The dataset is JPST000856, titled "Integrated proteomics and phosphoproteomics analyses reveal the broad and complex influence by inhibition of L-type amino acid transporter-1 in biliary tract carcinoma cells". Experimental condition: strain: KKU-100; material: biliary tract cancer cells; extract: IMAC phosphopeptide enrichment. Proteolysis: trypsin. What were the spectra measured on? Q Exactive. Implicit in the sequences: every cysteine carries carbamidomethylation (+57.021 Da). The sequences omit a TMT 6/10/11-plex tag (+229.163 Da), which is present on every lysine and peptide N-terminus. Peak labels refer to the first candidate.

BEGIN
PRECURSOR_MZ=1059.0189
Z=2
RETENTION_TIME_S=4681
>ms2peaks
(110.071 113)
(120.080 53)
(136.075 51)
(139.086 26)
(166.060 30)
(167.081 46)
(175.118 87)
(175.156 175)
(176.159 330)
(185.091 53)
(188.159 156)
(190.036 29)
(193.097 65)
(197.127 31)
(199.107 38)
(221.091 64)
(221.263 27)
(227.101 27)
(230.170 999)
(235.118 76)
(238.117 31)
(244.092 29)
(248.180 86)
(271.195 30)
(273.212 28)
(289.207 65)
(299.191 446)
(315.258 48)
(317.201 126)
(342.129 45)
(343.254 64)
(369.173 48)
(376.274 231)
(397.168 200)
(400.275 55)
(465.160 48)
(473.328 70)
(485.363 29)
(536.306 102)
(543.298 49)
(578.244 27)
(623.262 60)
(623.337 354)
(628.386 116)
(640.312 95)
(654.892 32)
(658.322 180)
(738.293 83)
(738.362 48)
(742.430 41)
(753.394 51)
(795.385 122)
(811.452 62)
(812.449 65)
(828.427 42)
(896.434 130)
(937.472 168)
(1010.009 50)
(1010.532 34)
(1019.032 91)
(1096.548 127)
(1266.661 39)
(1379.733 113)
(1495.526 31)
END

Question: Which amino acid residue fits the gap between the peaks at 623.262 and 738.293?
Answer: Observed 115.031, residue mass 115.027, matched to aspartate (D).

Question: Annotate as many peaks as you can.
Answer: 376.274 y1, 536.306 y2, 623.337 y3, 738.362 y4, 795.385 y5, 896.434 y6, 1096.548 y8, 1266.661 y10, 1379.733 y11, 397.168 b1, 623.262 b3, 738.293 b4, 640.312 b4-H3PO4, 753.394 b5-H3PO4, 1010.532 b8-H3PO4, 369.173 a1, 342.129 internal-PED, 230.170 tag ion

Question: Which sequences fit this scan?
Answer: S(+79.97)PEDLGLSLTGDSCK
Confidence in the match: firm, 99%

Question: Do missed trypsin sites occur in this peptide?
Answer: Zero.

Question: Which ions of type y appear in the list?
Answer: y1, y2, y3, y4, y5, y6, y8, y10 and y11.

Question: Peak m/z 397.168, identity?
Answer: The peak at m/z 397.168 is b1: the first residue (S), charge 1+.